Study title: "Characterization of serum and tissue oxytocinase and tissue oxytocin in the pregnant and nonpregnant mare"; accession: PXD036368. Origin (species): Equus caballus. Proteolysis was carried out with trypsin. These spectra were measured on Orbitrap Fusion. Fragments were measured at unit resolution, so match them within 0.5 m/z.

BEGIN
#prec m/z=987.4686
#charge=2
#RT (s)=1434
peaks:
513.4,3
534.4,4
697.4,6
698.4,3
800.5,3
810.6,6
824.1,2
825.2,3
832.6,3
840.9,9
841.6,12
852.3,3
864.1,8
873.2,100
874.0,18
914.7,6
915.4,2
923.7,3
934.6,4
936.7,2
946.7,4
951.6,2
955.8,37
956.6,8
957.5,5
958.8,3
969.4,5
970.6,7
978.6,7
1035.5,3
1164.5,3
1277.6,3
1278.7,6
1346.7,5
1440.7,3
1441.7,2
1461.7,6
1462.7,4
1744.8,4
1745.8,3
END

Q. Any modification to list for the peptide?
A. Yes, specifically oxidation on M8.

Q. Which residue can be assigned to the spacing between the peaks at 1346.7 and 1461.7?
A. With a residue mass of 115.0, aspartate (D) matches the gap of 115.0.

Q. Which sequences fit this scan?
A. TKPADDEM(+15.99)LFIYSHYK
Confidence in the match: 0.99
Other contenders: none found

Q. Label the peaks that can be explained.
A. 513.4 is b5; 534.4 is y4; 697.4 is y5; 698.4 is y5 isotope; 810.6 is y6; 864.1 is y14-H2O^2+; 873.2 is y14^2+; 978.6 is precursor-H2O^2+; 1164.5 is b10; 1277.6 is b11; 1346.7 is y10; 1440.7 is b12; 1441.7 is b12 isotope; 1461.7 is y11; 1462.7 is y11 isotope; 1744.8 is y14; 1745.8 is y14 isotope

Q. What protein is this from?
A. Acyl-CoA-binding protein (DBI, A0A5F5PJZ0), residues 79 to 94.

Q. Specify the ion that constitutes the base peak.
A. The ion y14^2+ gives the peak at m/z 873.2; it corresponds to the last 14 residues (PADDEMLFIYSHYK), charge 2+.